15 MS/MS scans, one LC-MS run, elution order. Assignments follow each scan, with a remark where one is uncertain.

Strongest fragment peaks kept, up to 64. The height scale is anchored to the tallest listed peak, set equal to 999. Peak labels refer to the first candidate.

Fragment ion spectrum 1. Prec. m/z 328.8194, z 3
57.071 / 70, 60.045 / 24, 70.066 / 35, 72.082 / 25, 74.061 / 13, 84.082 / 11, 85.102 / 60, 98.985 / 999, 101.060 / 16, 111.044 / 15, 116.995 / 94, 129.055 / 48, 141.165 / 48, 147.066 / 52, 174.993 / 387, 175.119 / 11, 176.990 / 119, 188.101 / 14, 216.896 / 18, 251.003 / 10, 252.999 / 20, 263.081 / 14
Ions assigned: none
Potential peptides: not identified
Observed mass: 983.436 Da

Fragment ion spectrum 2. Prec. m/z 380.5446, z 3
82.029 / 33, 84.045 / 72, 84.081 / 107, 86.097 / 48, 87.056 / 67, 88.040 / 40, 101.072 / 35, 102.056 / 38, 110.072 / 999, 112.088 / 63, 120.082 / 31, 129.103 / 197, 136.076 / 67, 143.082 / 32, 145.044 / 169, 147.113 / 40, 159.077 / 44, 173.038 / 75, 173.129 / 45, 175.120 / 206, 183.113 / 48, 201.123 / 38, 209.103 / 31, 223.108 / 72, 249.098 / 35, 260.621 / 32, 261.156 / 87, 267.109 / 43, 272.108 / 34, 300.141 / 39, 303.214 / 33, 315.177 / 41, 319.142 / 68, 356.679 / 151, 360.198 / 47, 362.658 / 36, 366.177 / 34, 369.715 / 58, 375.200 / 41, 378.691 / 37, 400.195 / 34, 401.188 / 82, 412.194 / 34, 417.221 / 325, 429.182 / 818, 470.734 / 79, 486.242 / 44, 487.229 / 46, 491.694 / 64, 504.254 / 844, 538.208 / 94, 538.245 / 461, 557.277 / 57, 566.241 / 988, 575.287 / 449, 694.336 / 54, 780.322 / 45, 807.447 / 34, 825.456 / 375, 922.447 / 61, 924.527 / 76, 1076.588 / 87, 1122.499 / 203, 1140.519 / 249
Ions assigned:
| m/z | ion |
|---|---|
| 84.081 | imm. K-NH3 |
| 87.056 | a1 |
| 112.088 | imm. R-NH3 |
| 129.103 | y1-H2O |
| 136.076 | imm. Y |
| 147.113 | y1 |
| 303.214 | y2 |
| 369.715 | y6++ |
| 807.447 | y7-H2O |
| 825.456 | y7 |
| 924.527 | y8 |
Potential peptides: {"NTVSYSGKRK": 0.75}
Observed mass: 1138.612 Da

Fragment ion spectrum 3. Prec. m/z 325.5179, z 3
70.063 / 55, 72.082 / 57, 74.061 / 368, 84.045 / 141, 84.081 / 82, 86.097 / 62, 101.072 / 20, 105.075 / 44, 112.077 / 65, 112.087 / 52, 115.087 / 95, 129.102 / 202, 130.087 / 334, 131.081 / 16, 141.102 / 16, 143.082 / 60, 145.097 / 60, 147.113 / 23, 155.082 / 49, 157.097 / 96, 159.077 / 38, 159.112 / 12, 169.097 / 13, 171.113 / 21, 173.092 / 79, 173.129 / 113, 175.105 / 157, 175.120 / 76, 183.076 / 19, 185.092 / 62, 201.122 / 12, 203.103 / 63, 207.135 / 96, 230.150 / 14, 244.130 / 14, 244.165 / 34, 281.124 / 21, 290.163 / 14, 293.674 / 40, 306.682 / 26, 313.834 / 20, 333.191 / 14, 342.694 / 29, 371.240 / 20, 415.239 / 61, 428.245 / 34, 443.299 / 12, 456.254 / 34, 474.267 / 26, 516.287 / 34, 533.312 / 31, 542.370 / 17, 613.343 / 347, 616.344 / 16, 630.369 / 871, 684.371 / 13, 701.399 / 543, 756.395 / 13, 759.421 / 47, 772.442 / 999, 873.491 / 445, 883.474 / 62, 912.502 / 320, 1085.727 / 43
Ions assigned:
| m/z | ion |
|---|---|
| 70.063 | imm. P |
| 74.061 | a1 |
| 112.087 | imm. R-NH3 |
| 115.087 | internal-AA-CO |
| 141.102 | internal-AP-CO |
| 143.082 | internal-AA |
| 145.097 | internal-TA-CO |
| 155.082 | internal-TA-H2O |
| 169.097 | internal-AP |
| 173.092 | internal-TA |
| 175.105 | a2 |
| 175.120 | y1 |
| 185.092 | b2-H2O |
| 203.103 | b2 |
| 244.130 | internal-TAA |
| 306.682 | y5-H2O++ |
| 342.694 | y6-NH3++ |
| 415.239 | y3-NH3 |
| 428.245 | y8-H2O++ |
| 456.254 | internal-PTTR |
| 516.287 | y4-NH3 |
| 533.312 | y4 |
| 613.343 | y5-NH3 |
| 630.369 | y5 |
| 684.371 | y6-NH3 |
| 701.399 | y6 |
| 772.442 | y7 |
| 873.491 | y8 |
Potential peptides: {"TTAAPTTRR": 0.95}
Elemental formula: C39H71N15O14 | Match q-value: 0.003 | Organism: Homo sapiens | Observed mass: 973.532 Da

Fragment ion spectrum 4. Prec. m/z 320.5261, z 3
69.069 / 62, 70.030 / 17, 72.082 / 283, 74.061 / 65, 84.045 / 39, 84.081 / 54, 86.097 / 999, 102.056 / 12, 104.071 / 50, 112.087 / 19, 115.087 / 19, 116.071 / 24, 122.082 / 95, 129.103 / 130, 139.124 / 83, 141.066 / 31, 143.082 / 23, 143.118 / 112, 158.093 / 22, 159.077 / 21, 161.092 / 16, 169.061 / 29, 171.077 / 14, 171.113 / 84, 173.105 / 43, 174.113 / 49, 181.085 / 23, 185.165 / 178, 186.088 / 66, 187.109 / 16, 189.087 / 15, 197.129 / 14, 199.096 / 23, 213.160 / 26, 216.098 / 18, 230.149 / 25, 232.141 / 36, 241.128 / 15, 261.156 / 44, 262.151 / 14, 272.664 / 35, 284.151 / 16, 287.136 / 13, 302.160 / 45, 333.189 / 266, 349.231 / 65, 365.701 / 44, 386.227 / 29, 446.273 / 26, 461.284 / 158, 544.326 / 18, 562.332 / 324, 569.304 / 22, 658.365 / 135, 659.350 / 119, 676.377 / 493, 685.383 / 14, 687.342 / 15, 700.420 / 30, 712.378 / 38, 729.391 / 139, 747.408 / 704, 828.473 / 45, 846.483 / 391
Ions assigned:
| m/z | ion |
|---|---|
| 72.082 | imm. V |
| 74.061 | imm. T |
| 84.081 | imm. K-NH3 |
| 86.097 | imm. L/I |
| 112.087 | imm. R-NH3 |
| 141.066 | internal-TG-H2O |
| 143.118 | internal-VA-CO |
| 158.093 | y1-NH3 |
| 159.077 | internal-TG |
| 171.113 | internal-VA |
| 185.165 | a2 |
| 186.088 | internal-AN |
| 213.160 | b2 |
| 216.098 | internal-NT |
| 230.149 | internal-TK |
| 232.141 | y2 |
| 272.664 | y5-H2O++ |
| 287.136 | internal-ANT |
| 333.189 | y3 |
| 461.284 | y4 |
| 544.326 | y5-H2O |
| 562.332 | y5 |
| 658.365 | y6-H2O |
| 659.350 | y6-NH3 |
| 676.377 | y6 |
| 747.408 | y7 |
| 828.473 | y8-H2O |
| 846.483 | y8 |
Potential peptides: {"IVANTKTGR": 0.98}
Elemental formula: C40H74N14O13 | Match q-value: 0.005 | Organism: Homo sapiens | Observed mass: 958.556 Da

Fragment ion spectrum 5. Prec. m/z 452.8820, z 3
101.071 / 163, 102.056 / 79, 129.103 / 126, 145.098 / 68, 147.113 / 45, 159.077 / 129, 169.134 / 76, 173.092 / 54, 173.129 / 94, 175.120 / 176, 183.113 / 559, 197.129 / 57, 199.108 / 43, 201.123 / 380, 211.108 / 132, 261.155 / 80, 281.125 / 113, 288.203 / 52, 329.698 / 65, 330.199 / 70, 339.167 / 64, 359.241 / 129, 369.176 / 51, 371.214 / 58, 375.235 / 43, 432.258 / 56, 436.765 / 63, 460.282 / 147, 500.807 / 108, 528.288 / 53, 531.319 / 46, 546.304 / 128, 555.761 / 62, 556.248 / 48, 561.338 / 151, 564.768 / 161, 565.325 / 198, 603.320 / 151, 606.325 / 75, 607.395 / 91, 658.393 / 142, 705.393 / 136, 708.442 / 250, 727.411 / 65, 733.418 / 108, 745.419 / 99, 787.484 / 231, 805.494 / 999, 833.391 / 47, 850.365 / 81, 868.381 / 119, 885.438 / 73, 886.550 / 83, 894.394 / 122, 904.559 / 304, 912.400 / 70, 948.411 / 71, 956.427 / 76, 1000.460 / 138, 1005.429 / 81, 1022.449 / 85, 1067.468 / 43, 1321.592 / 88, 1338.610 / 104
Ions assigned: none
Potential peptides: not identified
Observed mass: 1355.624 Da

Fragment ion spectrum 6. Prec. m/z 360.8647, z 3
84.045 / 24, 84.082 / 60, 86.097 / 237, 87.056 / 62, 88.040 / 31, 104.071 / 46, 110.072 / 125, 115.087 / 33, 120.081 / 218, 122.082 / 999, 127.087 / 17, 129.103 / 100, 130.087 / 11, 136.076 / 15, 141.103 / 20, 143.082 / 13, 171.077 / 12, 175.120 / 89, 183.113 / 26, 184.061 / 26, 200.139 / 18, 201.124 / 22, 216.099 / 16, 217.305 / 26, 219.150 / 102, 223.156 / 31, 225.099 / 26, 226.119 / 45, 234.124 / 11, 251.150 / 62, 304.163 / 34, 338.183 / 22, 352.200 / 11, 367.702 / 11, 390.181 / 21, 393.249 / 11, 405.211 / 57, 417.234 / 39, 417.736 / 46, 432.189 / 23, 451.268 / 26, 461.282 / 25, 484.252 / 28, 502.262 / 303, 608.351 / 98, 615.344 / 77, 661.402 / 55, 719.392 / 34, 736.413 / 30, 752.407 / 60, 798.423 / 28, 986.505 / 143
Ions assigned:
| m/z | ion |
|---|---|
| 84.045 | imm. E-H2O |
| 86.097 | imm. L/I |
| 87.056 | a1 |
| 110.072 | imm. H |
| 175.120 | y1 |
| 216.099 | b2 |
| 304.163 | y2 |
| 352.200 | internal-TLH |
| 367.702 | y6-H2O++ |
| 405.211 | y3 |
| 484.252 | y4-H2O |
| 502.262 | y4 |
| 615.344 | y5 |
| 752.407 | y6 |
Potential peptides: {"NTLHLPTER": 0.99}
Elemental formula: C46H77N15O15 | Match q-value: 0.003 | Organism: Homo sapiens | Observed mass: 1079.572 Da

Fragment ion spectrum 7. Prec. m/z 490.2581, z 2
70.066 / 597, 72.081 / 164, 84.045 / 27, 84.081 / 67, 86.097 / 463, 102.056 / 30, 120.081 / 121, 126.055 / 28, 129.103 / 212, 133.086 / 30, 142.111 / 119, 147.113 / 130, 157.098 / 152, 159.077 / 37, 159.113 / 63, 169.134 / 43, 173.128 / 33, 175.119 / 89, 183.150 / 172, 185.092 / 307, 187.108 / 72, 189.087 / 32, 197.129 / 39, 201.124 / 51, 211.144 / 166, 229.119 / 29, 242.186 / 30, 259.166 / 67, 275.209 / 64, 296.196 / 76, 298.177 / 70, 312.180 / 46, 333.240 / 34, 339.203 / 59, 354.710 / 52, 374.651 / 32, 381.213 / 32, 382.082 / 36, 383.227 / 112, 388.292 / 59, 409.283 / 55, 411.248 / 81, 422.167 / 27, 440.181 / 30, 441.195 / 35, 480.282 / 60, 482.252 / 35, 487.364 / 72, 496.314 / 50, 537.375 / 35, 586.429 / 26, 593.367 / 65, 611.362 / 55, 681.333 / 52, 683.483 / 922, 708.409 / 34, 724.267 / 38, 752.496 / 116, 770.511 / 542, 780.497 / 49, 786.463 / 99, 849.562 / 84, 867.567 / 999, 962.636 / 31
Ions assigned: none
Potential peptides: unassigned
Observed mass: 978.502 Da
Seems to contain ions of: LPSPVVIKK/2 at m/z 490.83, with y1 147.113, b2 211.144, y2 275.209, b3 298.177, y3 388.292, y4 487.364, y5 586.429, b6 593.367, y6 683.483, y7 770.511, y8 867.567

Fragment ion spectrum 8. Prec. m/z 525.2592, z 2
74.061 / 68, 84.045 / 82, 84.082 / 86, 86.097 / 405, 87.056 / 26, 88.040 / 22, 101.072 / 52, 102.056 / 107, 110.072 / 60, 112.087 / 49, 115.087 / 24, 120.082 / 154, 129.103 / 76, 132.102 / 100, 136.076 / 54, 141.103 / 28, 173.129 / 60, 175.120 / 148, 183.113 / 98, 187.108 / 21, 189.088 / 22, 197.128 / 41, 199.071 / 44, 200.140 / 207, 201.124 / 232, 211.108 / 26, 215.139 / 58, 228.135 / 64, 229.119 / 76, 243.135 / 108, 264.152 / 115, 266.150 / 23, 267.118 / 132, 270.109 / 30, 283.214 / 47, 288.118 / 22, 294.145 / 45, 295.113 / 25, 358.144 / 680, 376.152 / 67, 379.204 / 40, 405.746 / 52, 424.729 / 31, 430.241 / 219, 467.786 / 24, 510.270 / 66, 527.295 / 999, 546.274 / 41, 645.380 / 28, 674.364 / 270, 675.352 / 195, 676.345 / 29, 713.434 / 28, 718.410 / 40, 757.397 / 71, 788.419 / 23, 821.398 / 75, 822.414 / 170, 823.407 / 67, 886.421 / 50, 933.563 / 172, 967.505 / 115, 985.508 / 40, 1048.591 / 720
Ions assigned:
| m/z | ion |
|---|---|
| 74.061 | imm. T |
| 84.045 | imm. E-H2O |
| 102.056 | a1 |
| 112.087 | imm. R-NH3 |
| 120.082 | imm. F |
| 175.120 | y1 |
| 201.124 | a2 |
| 211.108 | b2-H2O |
| 229.119 | b2 |
| 264.152 | y5++ |
| 267.118 | internal-M[+15.9949]F-CO |
| 295.113 | internal-M[+15.9949]F |
| 358.144 | b3-H2O |
| 376.152 | b3 |
| 430.241 | y4 |
| 510.270 | y5-NH3 |
| 527.295 | y5 |
| 674.364 | y6 |
| 757.397 | y7-CH4SO |
| 821.398 | y7 |
Potential peptides: {"EVM[+15.9949]FPPGTR": 0.80}
Observed mass: 1048.504 Da

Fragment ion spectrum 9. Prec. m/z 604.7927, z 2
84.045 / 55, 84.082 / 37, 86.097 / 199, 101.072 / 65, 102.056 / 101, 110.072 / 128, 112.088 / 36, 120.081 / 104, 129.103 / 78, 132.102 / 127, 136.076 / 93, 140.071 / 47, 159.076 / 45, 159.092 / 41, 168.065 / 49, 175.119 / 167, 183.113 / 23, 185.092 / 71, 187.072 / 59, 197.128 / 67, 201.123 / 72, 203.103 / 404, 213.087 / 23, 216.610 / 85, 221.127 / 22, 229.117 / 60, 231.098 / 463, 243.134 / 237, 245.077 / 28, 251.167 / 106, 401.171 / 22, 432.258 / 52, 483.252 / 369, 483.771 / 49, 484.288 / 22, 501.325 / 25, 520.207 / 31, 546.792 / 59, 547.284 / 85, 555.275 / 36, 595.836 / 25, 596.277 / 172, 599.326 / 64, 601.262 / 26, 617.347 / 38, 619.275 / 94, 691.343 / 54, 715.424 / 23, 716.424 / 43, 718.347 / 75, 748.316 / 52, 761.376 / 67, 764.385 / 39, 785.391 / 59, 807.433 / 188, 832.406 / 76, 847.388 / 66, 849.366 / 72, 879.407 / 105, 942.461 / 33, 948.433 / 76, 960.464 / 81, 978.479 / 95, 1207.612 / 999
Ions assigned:
| m/z | ion |
|---|---|
| 84.045 | imm. E-H2O |
| 84.082 | imm. K-NH3 |
| 86.097 | imm. L/I |
| 102.056 | imm. E |
| 132.102 | y1 |
| 203.103 | a2 |
| 213.087 | b2-H2O |
| 231.098 | b2 |
| 243.134 | y2-H2O |
| 520.207 | internal-DM[+15.9949]KE |
| 596.277 | parent-NH3++ |
| 617.347 | y5 |
| 764.385 | y6 |
| 849.366 | b7 |
| 879.407 | y7 |
| 948.433 | b8 |
| 960.464 | y8-H2O |
| 978.479 | y8 |
Potential peptides: {"TEVDM[+15.9949]KEVEL": 0.90}
Elemental formula: C50H85N11O21S | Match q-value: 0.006 | Organism: Homo sapiens | Observed mass: 1207.571 Da

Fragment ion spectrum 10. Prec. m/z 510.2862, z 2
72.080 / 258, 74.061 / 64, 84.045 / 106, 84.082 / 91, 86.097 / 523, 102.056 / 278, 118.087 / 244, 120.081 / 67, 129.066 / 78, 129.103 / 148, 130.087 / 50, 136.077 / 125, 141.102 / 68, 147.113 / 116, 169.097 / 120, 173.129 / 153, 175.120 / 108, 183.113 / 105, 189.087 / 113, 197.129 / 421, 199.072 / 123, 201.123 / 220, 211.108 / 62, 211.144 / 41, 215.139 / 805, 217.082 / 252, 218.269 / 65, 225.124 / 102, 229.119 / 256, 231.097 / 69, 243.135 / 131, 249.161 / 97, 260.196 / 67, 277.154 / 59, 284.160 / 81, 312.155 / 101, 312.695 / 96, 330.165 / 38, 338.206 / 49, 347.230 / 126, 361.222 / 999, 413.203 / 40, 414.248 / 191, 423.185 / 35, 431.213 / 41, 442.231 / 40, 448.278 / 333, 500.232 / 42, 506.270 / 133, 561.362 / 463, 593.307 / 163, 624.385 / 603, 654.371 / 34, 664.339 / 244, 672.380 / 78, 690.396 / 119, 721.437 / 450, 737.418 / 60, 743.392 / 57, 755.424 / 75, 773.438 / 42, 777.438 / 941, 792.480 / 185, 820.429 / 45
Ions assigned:
| m/z | ion |
|---|---|
| 74.061 | imm. T |
| 84.045 | imm. E-H2O |
| 84.082 | imm. K-NH3 |
| 86.097 | imm. L/I |
| 102.056 | a1 |
| 129.103 | y1-H2O |
| 130.087 | y1-NH3 |
| 147.113 | y1 |
| 215.139 | a2 |
| 225.124 | b2-H2O |
| 243.135 | b2 |
| 260.196 | y2 |
| 312.155 | b3-H2O |
| 330.165 | b3 |
| 347.230 | y3 |
| 431.213 | internal-SEIT |
| 448.278 | y4 |
| 561.362 | y5 |
| 690.396 | y6 |
| 777.438 | y7 |
Potential peptides: {"EISEITSIK": 0.99}
Elemental formula: C44H78N10O17 | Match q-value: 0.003 | Organism: Homo sapiens | Observed mass: 1018.558 Da

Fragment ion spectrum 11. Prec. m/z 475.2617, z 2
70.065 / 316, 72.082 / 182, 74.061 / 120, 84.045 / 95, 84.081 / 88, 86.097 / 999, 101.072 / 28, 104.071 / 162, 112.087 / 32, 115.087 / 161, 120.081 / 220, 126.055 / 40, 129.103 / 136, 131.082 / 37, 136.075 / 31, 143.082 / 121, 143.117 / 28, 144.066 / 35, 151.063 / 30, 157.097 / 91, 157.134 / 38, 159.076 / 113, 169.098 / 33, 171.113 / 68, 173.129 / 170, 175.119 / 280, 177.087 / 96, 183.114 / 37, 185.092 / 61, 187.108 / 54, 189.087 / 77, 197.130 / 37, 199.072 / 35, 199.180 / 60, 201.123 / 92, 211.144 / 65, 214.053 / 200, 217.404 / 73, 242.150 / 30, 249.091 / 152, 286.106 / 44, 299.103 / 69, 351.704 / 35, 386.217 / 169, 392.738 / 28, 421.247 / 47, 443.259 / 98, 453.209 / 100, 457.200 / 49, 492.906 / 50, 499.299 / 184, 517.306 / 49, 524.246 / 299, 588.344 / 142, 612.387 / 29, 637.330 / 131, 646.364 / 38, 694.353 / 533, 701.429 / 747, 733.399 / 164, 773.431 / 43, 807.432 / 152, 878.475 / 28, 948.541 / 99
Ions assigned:
| m/z | ion |
|---|---|
| 86.097 | imm. L/I |
| 112.087 | imm. R-NH3 |
| 115.087 | a2 |
| 136.075 | imm. Y |
| 143.082 | b2 |
| 175.119 | y1 |
| 242.150 | internal-ALG |
| 453.209 | y3 |
| 524.246 | y4 |
| 637.330 | y5 |
| 694.353 | y6 |
| 807.432 | y7 |
| 878.475 | y8 |
Potential peptides: {"AALGLAYDR": 0.95}
Elemental formula: C42H68N12O13 | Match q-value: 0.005 | Organism: Homo sapiens | Observed mass: 948.509 Da

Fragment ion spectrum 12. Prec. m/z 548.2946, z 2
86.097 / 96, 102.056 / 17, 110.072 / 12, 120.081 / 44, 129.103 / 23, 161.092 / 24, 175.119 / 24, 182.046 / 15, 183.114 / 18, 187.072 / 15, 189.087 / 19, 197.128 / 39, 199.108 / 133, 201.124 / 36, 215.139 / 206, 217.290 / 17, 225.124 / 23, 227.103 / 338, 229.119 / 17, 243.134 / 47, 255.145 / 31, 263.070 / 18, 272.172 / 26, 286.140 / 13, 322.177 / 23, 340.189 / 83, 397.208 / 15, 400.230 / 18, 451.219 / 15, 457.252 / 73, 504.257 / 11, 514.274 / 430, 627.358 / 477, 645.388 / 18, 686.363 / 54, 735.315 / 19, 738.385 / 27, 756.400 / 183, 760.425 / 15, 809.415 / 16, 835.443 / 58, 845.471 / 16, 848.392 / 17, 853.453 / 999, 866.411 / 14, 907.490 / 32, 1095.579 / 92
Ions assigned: none
Potential peptides: no confident match
Observed mass: 1094.575 Da

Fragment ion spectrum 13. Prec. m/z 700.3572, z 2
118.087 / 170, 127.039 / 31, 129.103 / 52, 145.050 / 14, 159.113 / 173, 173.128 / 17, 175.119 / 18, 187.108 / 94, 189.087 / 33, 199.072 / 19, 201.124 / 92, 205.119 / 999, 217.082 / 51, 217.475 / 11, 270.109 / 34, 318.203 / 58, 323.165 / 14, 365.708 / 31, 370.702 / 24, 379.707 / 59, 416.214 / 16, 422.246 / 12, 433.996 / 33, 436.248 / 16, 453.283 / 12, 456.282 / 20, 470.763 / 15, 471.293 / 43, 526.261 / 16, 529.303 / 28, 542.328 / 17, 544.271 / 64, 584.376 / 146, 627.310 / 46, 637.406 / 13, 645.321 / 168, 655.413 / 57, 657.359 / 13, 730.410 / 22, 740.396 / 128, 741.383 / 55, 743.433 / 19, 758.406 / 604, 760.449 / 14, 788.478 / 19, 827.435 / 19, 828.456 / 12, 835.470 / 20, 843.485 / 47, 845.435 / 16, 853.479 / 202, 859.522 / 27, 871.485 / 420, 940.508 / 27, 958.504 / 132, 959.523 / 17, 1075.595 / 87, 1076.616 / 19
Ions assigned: none
Potential peptides: unknown
Observed mass: 1398.700 Da

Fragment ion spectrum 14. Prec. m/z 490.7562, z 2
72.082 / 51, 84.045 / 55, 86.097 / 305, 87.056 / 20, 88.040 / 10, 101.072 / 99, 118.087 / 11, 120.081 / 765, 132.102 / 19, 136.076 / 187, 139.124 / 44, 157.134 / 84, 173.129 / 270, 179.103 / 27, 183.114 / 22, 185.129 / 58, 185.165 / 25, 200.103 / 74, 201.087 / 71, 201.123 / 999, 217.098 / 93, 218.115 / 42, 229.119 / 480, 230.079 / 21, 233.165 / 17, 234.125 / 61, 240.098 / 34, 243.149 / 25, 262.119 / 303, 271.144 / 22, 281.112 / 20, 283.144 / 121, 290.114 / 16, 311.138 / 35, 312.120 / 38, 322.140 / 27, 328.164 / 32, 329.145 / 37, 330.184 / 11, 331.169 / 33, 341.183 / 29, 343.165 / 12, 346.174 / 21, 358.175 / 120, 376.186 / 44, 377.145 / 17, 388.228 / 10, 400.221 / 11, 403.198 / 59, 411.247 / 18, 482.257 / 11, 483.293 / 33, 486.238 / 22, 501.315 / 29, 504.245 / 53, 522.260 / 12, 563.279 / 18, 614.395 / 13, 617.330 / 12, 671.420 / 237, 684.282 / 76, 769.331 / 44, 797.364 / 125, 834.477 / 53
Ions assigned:
| m/z | ion |
|---|---|
| 84.045 | imm. Q-NH3 |
| 86.097 | imm. L/I |
| 101.072 | imm. Q |
| 136.076 | imm. Y |
| 173.129 | a2 |
| 183.114 | b2-H2O |
| 200.103 | y2-H2O |
| 201.087 | y2-NH3 |
| 201.123 | b2 |
| 218.115 | y2 |
| 322.140 | internal-YSA |
| 328.164 | y3-H2O |
| 329.145 | y3-NH3 |
| 346.174 | y3 |
| 400.221 | internal-SALQ |
| 504.245 | b5-H2O |
| 522.260 | b5 |
| 617.330 | y6 |
Potential peptides: {"SLYSALQQA": 0.85}
Elemental formula: C43H69N11O15 | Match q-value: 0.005 | Organism: Homo sapiens | Observed mass: 979.498 Da

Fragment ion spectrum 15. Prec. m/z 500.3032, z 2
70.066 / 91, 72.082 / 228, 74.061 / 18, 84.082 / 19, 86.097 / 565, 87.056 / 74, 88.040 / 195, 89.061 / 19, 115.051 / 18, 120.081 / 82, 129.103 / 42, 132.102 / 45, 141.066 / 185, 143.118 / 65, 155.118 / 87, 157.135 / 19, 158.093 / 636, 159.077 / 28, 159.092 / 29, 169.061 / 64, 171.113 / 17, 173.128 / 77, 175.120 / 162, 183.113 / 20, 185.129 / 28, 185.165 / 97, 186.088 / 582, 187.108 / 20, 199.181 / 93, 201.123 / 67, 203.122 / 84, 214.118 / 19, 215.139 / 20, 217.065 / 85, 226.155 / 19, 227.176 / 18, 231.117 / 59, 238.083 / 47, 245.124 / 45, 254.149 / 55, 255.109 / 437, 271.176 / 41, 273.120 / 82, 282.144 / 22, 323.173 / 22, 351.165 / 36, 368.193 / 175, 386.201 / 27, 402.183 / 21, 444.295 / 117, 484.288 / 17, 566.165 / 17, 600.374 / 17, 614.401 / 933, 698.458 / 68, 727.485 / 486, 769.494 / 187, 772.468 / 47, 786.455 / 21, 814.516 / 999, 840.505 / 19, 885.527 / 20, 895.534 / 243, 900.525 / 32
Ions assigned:
| m/z | ion |
|---|---|
| 72.082 | imm. V |
| 86.097 | imm. L/I |
| 87.056 | a1 |
| 115.051 | internal-GG |
| 141.066 | internal-AS-H2O |
| 143.118 | internal-LG-CO |
| 158.093 | a2 |
| 159.077 | internal-AS |
| 169.061 | b2-NH3 |
| 171.113 | internal-LG |
| 173.128 | internal-SL-CO |
| 175.120 | y1 |
| 183.113 | internal-SL-H2O |
| 186.088 | b2 |
| 199.181 | internal-LL-CO |
| 201.123 | internal-SL |
| 214.118 | internal-GGV |
| 227.176 | internal-LL |
| 245.124 | a3 |
| 255.109 | b3-H2O |
| 271.176 | y2-NH3 |
| 273.120 | b3 |
| 368.193 | b4-H2O |
| 386.201 | b4 |
| 444.295 | y4 |
| 484.288 | y5-NH3 |
| 614.401 | y6 |
| 727.485 | y7 |
| 814.516 | y8 |
Potential peptides: {"NASLLGGVLR": 0.80}
Observed mass: 998.592 Da

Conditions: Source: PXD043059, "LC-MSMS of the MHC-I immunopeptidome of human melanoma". The biological source of the sample is Homo sapiens. The sample: extract: MHC class I immunoprecipitated peptides. Keep in mind that nobody digested this sample with a protease before measuring it. Data were collected on orbitrap.